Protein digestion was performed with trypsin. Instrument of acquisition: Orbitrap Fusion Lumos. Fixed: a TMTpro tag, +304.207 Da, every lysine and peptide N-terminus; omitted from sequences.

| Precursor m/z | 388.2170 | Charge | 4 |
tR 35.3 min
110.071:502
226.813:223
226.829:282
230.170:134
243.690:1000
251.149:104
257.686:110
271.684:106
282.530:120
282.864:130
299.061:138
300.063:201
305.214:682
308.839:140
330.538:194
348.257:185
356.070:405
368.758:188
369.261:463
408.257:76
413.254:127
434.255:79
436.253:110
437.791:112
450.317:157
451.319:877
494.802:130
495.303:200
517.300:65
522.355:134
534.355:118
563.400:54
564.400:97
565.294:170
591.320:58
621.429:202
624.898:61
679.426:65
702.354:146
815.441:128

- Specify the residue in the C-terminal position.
  K, lysine.

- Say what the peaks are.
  {"110.071": "immonium H", "305.214": "tag ion", "408.257": "a1", "436.253": "b1", "451.319": "y1", "534.355": "y2-CH4SO", "565.294": "b2", "702.354": "b3", "815.441": "b4"}

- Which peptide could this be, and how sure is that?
  #1 MEHLHM[Oxidation]K (99%)